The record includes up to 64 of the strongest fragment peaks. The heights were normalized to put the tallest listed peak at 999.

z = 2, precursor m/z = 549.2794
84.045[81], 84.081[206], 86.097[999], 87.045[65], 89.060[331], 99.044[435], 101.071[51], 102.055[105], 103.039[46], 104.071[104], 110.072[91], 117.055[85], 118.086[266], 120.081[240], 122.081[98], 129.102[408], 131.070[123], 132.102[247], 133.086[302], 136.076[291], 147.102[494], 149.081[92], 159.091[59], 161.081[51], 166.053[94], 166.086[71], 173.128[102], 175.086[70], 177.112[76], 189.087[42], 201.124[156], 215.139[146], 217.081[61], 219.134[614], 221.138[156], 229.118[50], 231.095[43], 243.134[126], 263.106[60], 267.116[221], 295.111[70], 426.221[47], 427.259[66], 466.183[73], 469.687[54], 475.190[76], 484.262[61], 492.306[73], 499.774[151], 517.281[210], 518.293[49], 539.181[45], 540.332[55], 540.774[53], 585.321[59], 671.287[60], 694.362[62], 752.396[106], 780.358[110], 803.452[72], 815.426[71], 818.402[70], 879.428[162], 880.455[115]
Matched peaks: 118.086 y1 | 219.134 y2 | 803.452 y7 | 295.111 b2 | 539.181 b4 | 780.358 b6 | 879.428 b7 | 201.124 y2-H2O | 815.426 b7-CH4SO | 267.116 a2 | 517.281 precursor-CH4SO++ | 84.045 imm(E-H2O) | 84.081 imm(K-NH3) | 86.097 imm(L/I) | 102.055 imm(E) | 120.081 imm(F)
Candidate: M(ox)FDEKLVTV - 0.99
Modifications: oxidation on M1 | Molecular formula: C49H80N10O16S | Theoretical neutral mass: 1096.5474 Da | Error: -2.9 ppm | Intensity explained: 39% | Bonds covered: 5 of 8 | From protein: Serine/threonine-protein phosphatase 6 catalytic subunit (PPP6C, O00743) | Residues: 247-255 | Taxon: Homo sapiens | Residues the ladder does not order: M1-F2, D3-E4, K5-L6

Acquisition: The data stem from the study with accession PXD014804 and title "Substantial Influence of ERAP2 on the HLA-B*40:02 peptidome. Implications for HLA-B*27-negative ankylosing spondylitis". Sample origin: Homo sapiens. Sample details: strain: HMy2.C1R transfected with HLA-B*40:02; material: B lymphoblastoid cells; extract: HLA class I-bound peptides (W6/32 immunoaffinity, acid elution). The experiment did not involve protease digestion of the sample. MS/MS on Q Exactive, fragmentation by HCD.